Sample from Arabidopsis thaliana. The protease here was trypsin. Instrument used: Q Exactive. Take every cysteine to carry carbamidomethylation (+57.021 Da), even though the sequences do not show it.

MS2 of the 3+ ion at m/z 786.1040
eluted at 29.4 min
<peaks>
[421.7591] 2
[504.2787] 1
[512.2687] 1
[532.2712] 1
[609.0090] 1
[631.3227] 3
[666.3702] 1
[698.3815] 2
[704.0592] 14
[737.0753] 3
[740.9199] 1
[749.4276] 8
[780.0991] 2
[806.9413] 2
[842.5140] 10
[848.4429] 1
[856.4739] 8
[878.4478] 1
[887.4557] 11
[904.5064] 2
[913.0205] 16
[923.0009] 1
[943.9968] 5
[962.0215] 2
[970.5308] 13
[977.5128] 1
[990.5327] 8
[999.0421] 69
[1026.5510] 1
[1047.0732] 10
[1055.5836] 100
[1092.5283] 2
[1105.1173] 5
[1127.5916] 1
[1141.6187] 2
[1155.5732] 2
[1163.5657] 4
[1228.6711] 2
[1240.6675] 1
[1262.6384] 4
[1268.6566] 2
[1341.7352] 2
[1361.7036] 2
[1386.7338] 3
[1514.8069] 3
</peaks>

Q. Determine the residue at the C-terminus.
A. Arginine [R].

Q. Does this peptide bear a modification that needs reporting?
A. No, none to report.

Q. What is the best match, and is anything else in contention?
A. FVIGDIVDRLSGNQPLKESLR
Reliability: 99%

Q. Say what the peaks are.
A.
421.76,y(7)++
504.28,y(4)
532.27,b(5)
704.06,y(19)+++
740.92,y(13)-NH3++
749.43,y(13)++
780.10,precursor-H2O+++
806.94,y(14)++
842.51,y(7)
856.47,y(15)++
904.51,y(16)-NH3++
913.02,y(16)++
962.02,y(17)-NH3++
970.53,y(17)++
990.53,y(18)-NH3++
999.04,y(18)++
1026.55,b(19)-NH3++
1047.07,y(19)-NH3++
1055.58,y(19)++
1105.12,y(20)++
1141.62,y(10)
1228.67,y(11)
1341.74,y(12)
1386.73,b(13)
1514.81,b(14)